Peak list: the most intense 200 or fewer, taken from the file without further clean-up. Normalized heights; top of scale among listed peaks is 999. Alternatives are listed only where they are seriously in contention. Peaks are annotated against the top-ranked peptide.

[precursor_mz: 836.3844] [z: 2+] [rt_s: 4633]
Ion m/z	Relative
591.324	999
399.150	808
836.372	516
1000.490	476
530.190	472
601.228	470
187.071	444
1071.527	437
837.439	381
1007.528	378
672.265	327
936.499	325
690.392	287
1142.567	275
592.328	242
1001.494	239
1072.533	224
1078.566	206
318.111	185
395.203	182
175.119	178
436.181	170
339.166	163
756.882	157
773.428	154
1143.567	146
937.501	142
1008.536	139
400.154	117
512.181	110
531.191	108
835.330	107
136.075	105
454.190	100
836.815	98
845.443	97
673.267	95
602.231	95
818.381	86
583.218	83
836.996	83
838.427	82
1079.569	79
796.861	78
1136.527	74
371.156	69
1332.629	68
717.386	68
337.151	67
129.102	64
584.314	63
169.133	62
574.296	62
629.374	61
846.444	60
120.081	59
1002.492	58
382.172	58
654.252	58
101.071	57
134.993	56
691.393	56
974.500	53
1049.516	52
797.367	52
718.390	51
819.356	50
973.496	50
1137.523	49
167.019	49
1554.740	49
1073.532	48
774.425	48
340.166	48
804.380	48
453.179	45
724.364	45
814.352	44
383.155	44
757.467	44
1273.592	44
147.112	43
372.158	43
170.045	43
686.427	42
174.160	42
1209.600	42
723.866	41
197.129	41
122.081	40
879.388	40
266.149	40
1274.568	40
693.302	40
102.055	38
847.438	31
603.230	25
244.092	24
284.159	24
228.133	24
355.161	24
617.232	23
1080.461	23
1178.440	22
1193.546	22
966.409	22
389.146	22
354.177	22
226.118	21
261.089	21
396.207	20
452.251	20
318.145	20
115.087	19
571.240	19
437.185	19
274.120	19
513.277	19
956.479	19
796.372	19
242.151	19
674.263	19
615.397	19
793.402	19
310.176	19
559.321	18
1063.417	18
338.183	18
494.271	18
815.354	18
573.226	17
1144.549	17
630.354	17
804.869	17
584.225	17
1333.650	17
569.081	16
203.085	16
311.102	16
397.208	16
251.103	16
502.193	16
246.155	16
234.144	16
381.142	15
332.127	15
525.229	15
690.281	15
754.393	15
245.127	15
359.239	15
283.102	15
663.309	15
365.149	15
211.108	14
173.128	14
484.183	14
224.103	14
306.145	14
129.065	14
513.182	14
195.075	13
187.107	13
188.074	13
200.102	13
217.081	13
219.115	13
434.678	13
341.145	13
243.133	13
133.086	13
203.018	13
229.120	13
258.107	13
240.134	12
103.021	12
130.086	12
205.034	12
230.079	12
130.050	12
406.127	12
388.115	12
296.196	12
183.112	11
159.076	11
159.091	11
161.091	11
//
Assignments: 175.119 -> y1+ | 338.183 -> y2+ | 395.203 -> y3+ | 494.271 -> y4+ | 591.324 -> y5+ | 690.392 -> y6+ | 1000.490 -> y8+ | 1071.527 -> y9+ | 1142.567 -> y10+ | 399.150 -> b4+ | 530.190 -> b5+ | 601.228 -> b6+ | 672.265 -> b7+ | 574.296 -> y5-NH3+ | 773.428 -> y7-CH4SO+ | 1007.528 -> y9-CH4SO+ | 1078.566 -> y10-CH4SO+ | 1209.600 -> y11-CH4SO+ | 195.075 -> b2-H2O+ | 381.142 -> b4-H2O+ | 512.181 -> b5-H2O+ | 583.218 -> b6-H2O+ | 654.252 -> b7-H2O+ | 1063.417 -> b10-H2O+ | 371.156 -> a4+ | 502.193 -> a5+ | 804.380 -> precursor-CH4SO++ | 836.372 -> precursor++ | 159.076 -> internal-TG | 169.133 -> internal-VP-CO | 187.071 -> internal-GE | 197.129 -> internal-VP | 203.085 -> internal-MA | 261.089 -> internal-EM | 274.120 -> internal-MAA | 296.196 -> internal-VPV | 306.145 -> internal-AAY | 318.111 -> internal-GEM | 332.127 -> internal-EMA | 389.146 -> internal-GEMA | 437.185 -> internal-MAAY | 453.179 -> internal-AAYM(+15.99) | 101.071 -> immonium Q | 102.055 -> immonium E | 136.075 -> immonium Y | 188.074 -> internal-GE isotope | 396.207 -> y3+ isotope | 400.154 -> b4+ isotope | 513.182 -> b5-H2O+ isotope | 531.191 -> b5+ isotope | 584.225 -> b6-H2O+ isotope | 592.328 -> y5+ isotope | 602.231 -> b6+ isotope | 603.230 -> b6+ 2nd isotope | 673.267 -> b7+ isotope | 691.393 -> y6+ isotope | 774.425 -> y7-CH4SO+ isotope | 1001.494 -> y8+ isotope | 1002.492 -> y8+ 2nd isotope | 1008.536 -> y9-CH4SO+ isotope | 1072.533 -> y9+ isotope | 1073.532 -> y9+ 2nd isotope | 1079.569 -> y10-CH4SO+ isotope | 1143.567 -> y10+ isotope
Peptide call: (-17.03)-QTGEMAAYM(+15.99)VPVGYR
Chance of being right: 0.90
Modifications: cyclisation to pyroglutamate on the N-terminus and oxidation on M9 | Molecular formula: C73H110N18O23S2 | Calculated monoisotopic mass: 1670.7433 Da | Error: +6.6 ppm | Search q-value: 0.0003

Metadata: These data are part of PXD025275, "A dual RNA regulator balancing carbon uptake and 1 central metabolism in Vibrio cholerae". The sample was taken from Vibrio cholerae O1 biovar El Tor str. N16961. Anti-FLAG co-immunoprecipitation from mid-log LB cultures; SP3 cleanup, reduction, alkylation, trypsin digestion; nanoLC on Acclaim PepMap C18 (50 cm) coupled to Q Exactive Plus; Proteome Discoverer SequestHT search. Recorded for this sample: material: cell lysate immunoprecipitate; genotype: wild type with empty vector control; treatment: anti-FLAG pull-down; medium: LB; time: mid-log phase. For digestion, trypsin was used. Note that the data were acquired on Q Exactive Plus with HCD fragmentation.